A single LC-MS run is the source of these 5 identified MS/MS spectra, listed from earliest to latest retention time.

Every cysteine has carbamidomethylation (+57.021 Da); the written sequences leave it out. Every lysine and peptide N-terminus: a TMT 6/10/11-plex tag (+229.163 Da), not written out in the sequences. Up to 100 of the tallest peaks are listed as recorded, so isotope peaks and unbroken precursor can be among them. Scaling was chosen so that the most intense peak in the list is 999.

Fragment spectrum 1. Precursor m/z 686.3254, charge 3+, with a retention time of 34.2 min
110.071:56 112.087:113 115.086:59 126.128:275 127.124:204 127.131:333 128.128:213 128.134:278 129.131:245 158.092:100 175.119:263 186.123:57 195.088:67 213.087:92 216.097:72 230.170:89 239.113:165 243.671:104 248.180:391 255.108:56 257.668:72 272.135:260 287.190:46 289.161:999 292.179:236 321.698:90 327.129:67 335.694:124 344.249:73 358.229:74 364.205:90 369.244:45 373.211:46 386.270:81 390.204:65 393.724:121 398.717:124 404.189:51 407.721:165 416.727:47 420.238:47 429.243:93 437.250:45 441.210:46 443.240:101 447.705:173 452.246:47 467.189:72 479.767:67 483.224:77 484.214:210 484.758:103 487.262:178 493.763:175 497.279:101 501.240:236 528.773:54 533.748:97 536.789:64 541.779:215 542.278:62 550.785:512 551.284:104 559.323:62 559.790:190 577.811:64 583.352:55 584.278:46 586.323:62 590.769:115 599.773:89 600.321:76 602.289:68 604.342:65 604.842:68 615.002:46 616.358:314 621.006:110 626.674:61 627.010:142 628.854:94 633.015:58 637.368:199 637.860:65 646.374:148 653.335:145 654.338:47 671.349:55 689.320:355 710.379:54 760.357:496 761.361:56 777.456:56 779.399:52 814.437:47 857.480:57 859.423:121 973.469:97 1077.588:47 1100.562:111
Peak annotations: 289.161: y2 | 550.785: b9-H3PO4 2+ | 760.357: y7 | 689.320: y6 | 127.131: reporter | 128.134: reporter | 126.128: reporter | 175.119: y1 | 272.135: y2-NH3 | 129.131: reporter | 501.240: y4 | 292.179: b3-H3PO4 2+ | 128.128: reporter | 484.214: y4-NH3 | 127.124: reporter | 493.763: b8-H3PO4 2+ | 447.705: b6-H2O 2+ | 407.721: b6-H3PO4 2+ | 653.335: a3 | 335.694: b4-H3PO4 2+ | 859.423: y8 | 590.769: b9-H2O 2+ | 112.087: imm R-NH3 | 1100.562: b9-H3PO4 | 551.284: b9-H3PO4 2+ isotope | 443.240: b7-H3PO4 2+ | 158.092: y1-NH3 | 533.748: b8-H2O 2+ | 973.469: y9 | 213.087: PD internal | 364.205: b5-H3PO4 2+ | 599.773: b9 2+ | 230.170: intact tag | 386.270: b1 | 600.321: b10-H3PO4 2+ | 257.668: b2 2+ | 216.097: TN internal | 602.289: y5 | 327.129: PDN internal | 761.361: y7 isotope | 583.352: b3-H3PO4 | 404.189: y3 | 654.338: a3 isotope | 814.437: b6-H3PO4 | 584.278: y5-H2O
Candidate: RQS(+79.97)SGSATNVASTPDNR - 95%
Mods: phosphorylation on S3

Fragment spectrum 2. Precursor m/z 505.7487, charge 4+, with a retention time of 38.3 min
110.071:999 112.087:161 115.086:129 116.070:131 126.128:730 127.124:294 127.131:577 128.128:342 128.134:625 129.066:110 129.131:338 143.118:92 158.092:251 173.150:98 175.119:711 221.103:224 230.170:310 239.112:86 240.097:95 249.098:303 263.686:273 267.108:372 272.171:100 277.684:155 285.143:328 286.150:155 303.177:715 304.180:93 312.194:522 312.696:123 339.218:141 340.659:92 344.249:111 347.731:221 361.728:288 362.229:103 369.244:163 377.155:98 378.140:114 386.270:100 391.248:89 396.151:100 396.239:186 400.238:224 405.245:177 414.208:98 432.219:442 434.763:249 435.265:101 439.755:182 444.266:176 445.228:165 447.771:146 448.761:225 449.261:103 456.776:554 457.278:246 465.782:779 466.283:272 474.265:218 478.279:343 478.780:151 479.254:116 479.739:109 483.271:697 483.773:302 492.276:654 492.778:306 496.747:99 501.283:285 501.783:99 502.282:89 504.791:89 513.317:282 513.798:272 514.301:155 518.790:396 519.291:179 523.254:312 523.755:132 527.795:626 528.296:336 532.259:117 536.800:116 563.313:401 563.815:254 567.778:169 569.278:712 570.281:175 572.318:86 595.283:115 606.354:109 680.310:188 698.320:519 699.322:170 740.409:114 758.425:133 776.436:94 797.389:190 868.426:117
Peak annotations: 110.071: imm H | 126.128: reporter | 303.177: y2 | 569.278: y4 | 175.119: y1 | 492.276: b8-H3PO4 2+ | 527.795: b9-H3PO4 2+ | 128.134: reporter | 127.131: reporter | 312.194: b4-H3PO4 2+ | 698.320: y5 | 432.219: y3 | 563.313: b10-H3PO4 2+ | 267.108: EH internal | 128.128: reporter | 129.131: reporter | 528.296: b9-H3PO4 2+ isotope | 285.143: y4 2+ | 230.170: intact tag | 492.778: b8-H3PO4 2+ isotope | 249.098: EH-H2O internal | 127.124: reporter | 361.728: b5-H3PO4 2+ | 563.815: b10-H3PO4 2+ isotope | 158.092: y1-NH3 | 448.761: b7-H3PO4 2+ | 797.389: y6 | 680.310: y5-H2O | 405.245: b6-H3PO4 2+ | 570.281: y4 isotope | 699.322: y5 isotope | 567.778: b9-H2O 2+ | 445.228: b6-H2O 2+ | 112.087: imm R-NH3 | 277.684: b3 2+ | 286.150: y2-NH3 | 312.696: b4-H3PO4 2+ isotope | 532.259: b8-H2O 2+ | 868.426: y7 | 378.140: EHE-H2O internal | 362.229: b5-H3PO4 2+ isotope | 449.261: b7-H3PO4 2+ isotope | 386.270: b1 | 396.151: EHE internal | 414.208: y3-H2O | 304.180: y2 isotope | 340.659: y5-H2O 2+ | 239.112: EH-CO internal
Candidate: RPAS(+79.97)VSSSAAVEHEQR - 99%
Mods: phosphorylation on S4

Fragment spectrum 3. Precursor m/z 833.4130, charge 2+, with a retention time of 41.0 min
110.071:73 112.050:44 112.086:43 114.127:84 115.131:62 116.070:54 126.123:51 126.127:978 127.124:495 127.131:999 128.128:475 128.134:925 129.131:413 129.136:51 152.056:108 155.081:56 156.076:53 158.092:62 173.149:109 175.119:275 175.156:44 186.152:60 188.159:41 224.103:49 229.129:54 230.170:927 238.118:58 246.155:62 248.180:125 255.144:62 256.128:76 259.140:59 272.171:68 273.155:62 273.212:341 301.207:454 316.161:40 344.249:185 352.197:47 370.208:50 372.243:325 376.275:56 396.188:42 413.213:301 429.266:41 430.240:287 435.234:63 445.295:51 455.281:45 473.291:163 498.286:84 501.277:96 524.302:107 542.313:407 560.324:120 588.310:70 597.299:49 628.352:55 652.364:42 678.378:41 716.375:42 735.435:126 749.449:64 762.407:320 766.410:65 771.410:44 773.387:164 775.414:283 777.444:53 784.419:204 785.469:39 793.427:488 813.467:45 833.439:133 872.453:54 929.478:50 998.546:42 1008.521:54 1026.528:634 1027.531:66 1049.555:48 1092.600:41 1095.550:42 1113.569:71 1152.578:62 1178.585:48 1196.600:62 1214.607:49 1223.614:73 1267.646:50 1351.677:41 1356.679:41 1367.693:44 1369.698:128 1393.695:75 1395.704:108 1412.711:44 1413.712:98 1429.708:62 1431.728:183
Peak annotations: 127.131: reporter | 126.127: reporter | 230.170: intact tag | 128.134: reporter | 1026.528: y11 | 127.124: reporter | 128.128: reporter | 301.207: b1 | 129.131: reporter | 542.313: b4-H3PO4 | 273.212: a1 | 372.243: b2 | 413.213: y4-NH3 | 430.240: y4 | 175.119: y1 | 784.419: precursor-H3PO4 2+ | 344.249: a2 | 773.387: y8 | 473.291: b3 | 501.277: y5 | 256.128: SAP internal | 588.310: y6 | 1027.531: y11 isotope | 158.092: y1-NH3 | 1196.600: y13-H3PO4 | 259.140: y2-NH3 | 238.118: SAP-H2O internal | 155.081: PG internal | 1008.521: y11-H2O | 872.453: y9 | 129.136: reporter | 445.295: a3 | 126.123: reporter | 1267.646: y14-H3PO4 | 929.478: y10 | 455.281: b3-H2O | 112.086: imm R-NH3 | 1095.550: y12-H3PO4 | 316.161: y3-NH3
Candidate: AATS(+79.97)PGVGQSAPGTR - 99%
Mods: phosphorylation on S4

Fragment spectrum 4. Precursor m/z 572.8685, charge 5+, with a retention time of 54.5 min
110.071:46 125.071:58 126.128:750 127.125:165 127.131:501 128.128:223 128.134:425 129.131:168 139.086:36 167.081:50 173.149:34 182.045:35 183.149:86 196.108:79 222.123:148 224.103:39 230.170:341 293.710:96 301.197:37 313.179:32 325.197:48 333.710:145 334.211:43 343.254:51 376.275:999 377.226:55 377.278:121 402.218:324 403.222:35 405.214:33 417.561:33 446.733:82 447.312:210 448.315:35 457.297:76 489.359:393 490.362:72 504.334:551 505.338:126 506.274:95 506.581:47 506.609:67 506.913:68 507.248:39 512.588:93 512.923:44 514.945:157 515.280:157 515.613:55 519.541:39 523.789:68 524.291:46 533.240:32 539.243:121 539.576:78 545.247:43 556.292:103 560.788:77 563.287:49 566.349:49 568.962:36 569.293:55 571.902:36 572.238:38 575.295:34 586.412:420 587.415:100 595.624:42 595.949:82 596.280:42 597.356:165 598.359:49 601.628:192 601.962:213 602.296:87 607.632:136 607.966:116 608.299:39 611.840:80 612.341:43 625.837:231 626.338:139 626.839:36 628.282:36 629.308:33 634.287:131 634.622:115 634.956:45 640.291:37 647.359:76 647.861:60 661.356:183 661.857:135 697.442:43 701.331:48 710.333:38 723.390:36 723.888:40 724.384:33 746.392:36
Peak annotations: 376.275: y1 | 126.128: reporter | 127.131: reporter | 128.134: reporter | 586.412: y3 | 489.359: y2 | 230.170: intact tag | 402.218: b2 | 128.128: reporter | 129.131: reporter | 127.125: reporter | 377.278: y1 isotope | 587.415: y3 isotope | 293.710: y3 2+ | 446.733: b6-H3PO4 2+ | 560.788: b8-H3PO4 2+ | 490.362: y2 isotope | 110.071: imm H | 697.442: y4-H2O | 403.222: b2 isotope | 405.214: b5 2+
Candidate: GDHNRT(+79.97)LDRS(+79.97)GDLGDM(+15.99)EPLK - 90%
Mods: phosphorylation on T6, phosphorylation on S10 and oxidation on M16

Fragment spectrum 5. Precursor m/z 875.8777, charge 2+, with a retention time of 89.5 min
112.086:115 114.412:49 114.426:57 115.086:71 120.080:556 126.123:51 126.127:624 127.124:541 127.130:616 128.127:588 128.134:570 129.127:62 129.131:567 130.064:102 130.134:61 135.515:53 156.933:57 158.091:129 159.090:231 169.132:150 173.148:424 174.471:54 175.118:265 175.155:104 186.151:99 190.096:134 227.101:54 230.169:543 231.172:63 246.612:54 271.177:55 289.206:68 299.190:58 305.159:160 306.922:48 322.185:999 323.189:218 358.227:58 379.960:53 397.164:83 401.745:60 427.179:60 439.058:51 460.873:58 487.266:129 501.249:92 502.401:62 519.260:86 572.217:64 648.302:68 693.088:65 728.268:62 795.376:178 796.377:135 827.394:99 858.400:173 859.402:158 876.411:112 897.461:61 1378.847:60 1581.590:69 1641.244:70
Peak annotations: 322.185: y2 | 126.127: reporter | 127.130: reporter | 128.127: reporter | 128.134: reporter | 129.131: reporter | 120.080: imm F | 230.169: intact tag | 127.124: reporter | 175.118: y1 | 159.090: imm W | 323.189: y2 isotope | 795.376: y6 | 858.400: b6-H3PO4 | 305.159: y2-NH3 | 859.402: b6-H3PO4 isotope | 796.377: y6 isotope | 158.091: y1-NH3 | 112.086: imm R-NH3 | 501.249: b3-H3PO4 | 397.164: b1 | 231.172: intact tag isotope | 728.268: b4 | 129.127: reporter | 130.134: reporter | 126.123: reporter
Candidate: S(+79.97)SDELDAWTDFR - 95%
Mods: phosphorylation on S1

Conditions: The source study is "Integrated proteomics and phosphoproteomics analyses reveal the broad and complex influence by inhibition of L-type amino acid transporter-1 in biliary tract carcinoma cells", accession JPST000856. The origin of the sample is Homo sapiens. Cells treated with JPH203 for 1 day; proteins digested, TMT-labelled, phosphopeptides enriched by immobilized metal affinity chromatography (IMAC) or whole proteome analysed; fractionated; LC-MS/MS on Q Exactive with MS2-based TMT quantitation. The sample: strain: HuCCT1; material: biliary tract cancer cells; extract: IMAC phosphopeptide enrichment. Protein cleavage by trypsin. The mass spectrometer was Q Exactive.